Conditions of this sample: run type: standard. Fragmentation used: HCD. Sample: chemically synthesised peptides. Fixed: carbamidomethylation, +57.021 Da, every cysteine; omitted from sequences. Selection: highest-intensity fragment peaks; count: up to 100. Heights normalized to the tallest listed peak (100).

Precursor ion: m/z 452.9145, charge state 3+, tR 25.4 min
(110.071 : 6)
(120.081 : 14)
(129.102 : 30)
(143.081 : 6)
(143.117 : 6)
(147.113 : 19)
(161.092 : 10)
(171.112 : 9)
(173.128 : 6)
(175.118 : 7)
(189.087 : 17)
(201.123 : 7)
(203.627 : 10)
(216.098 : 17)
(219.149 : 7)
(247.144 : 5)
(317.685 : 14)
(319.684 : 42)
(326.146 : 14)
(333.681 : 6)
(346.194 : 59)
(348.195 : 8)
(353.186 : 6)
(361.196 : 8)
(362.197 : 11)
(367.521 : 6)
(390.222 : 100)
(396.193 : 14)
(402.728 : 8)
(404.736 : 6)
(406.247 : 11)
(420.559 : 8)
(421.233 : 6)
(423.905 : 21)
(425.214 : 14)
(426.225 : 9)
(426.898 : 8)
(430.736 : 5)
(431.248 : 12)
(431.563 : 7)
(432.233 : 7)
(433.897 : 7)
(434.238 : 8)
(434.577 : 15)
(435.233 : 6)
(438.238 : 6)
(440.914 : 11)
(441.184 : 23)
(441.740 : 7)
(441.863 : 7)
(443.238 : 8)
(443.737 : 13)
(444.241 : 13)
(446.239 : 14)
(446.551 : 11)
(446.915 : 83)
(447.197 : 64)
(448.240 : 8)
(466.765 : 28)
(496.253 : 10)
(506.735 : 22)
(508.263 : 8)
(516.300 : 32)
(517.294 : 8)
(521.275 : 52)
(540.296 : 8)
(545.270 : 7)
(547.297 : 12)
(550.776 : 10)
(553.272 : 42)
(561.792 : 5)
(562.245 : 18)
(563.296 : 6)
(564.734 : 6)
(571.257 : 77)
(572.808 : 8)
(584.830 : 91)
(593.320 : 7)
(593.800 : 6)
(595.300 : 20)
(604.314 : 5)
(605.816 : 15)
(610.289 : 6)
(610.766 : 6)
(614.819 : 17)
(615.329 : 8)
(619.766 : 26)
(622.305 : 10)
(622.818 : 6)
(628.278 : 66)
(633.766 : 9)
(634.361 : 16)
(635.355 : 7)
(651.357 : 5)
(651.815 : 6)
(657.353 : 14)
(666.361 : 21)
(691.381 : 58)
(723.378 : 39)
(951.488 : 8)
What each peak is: y11 3+ (390.222), y11 2+ (584.830), prec-H2O 3+ (446.915), y6 2+ (346.194), y6 (691.381), y4 (521.275), b6 (553.272), b8 (723.378), y10 2+ (516.300), y1-H2O (129.102), y9 2+ (466.765), y12 3+ (423.905), b7 (666.361), y1 (147.113), b2 (189.087), y5 (634.361), b12 2+ (605.816), b3 (326.146), y5 2+ (317.685), b4 (425.214), y8 2+ (431.248), b8 2+ (362.197), y3 (406.247), a2 (161.092), b5 (496.253), y3 2+ (203.627), int. VA (171.112), b11 2+ (540.296), b10 (951.488), y12 2+ (635.355), int. VA-CO (143.117), b8-H2O 2+ (353.186), H immonium (110.071), b7 2+ (333.681)
Best candidate: STHVAGLGLDKMK 99%
Modified residues: none; Molecular formula: C58H101N17O18S; Error: -1.1 ppm; Matched intensity: 51%; Bond coverage: 12 of 12; Neutral mass: 1355.722 Da; Residues the ladder does not order: none